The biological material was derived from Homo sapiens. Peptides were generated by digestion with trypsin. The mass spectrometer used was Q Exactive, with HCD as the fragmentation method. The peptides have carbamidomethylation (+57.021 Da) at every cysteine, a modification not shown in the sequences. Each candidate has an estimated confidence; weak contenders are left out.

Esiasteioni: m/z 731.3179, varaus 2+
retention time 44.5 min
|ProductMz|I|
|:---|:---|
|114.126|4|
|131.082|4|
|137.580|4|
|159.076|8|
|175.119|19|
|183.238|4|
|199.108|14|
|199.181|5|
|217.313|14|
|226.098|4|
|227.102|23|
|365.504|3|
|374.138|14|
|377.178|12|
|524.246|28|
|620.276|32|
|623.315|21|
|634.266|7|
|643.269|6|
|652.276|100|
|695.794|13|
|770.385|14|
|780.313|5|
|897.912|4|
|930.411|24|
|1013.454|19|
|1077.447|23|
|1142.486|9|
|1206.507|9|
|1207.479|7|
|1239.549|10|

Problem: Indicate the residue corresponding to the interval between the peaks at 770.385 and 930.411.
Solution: A residue mass of 160.031, that of cysteine (C) with carbamidomethylation, matches the observed gap of 160.026.

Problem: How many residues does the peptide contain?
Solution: The peptide has 12 residues.

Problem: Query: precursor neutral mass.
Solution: Take the m/z, subtract 1.00728, multiply what remains by 2, and you get 1460.621 Da.

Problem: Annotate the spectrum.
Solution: 175.119 is y1 +R, 377.178 is y3 +SD, 524.246 is y4 +F, 623.315 is y5 +V, 770.385 is y6 +F, 930.411 is y7 +C, 1077.447 is y8 +M(ox), 1206.507 is y9 +E, 652.276 is y10^2+ +P, 695.794 is y11^2+ +S, 159.076 is b2 +AS, 1013.454 is y8-64, 1142.486 is y9-64, 1239.549 is y10-64, 620.276 is y10-64^2+, 643.269 is y10-18^2+, 131.082 is a2, 199.108 is int(PE-28), 227.102 is int(PE), 374.138 is int(PEM(ox))

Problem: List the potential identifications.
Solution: ASPEM(ox)CFVFSDR, probability 99%

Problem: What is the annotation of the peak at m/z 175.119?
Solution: m/z 175.119 is due to y1, that is, the last residue (R), charge 1+.

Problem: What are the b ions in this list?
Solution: b2.

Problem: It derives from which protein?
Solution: Adenylosuccinate lyase (ADSL, P30566), residues 22 to 33.